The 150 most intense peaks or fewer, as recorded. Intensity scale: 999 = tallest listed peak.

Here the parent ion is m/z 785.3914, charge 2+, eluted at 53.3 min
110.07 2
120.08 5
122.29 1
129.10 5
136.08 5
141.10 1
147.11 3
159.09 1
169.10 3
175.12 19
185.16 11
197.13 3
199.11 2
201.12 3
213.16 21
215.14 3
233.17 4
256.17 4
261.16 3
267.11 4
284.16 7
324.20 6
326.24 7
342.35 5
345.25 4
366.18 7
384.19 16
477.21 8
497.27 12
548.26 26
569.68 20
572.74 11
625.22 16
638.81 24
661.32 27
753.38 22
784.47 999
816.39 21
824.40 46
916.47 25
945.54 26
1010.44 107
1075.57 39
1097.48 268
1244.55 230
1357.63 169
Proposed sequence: VLLFSGEYVEEER
P(correct): 0.99
Also possible: nothing close
Chemical formula: C71H108N16O24
Theoretical neutral mass: 1568.7722 Da
Precursor error: -2.5 ppm
Matched intensity: 39%
Bond coverage: 7 of 12
Residues the ladder does not order: V1-L2, E7-Y8, V9-E12
Annotation:
120.08 imm(F)
136.08 imm(Y)
175.12 y1
185.16 a2
213.16 b2
233.17 internal LF-CO
261.16 internal LF
326.24 b3
477.21 y7^2
661.32 y5
1010.44 y8
1097.48 y9
1244.55 y10
1357.63 y11

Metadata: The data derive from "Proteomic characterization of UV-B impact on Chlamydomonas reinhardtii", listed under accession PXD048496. Sample source (organism): Chlamydomonas reinhardtii. The digesting enzyme was trypsin. For these measurements the instrument was Q Exactive HF.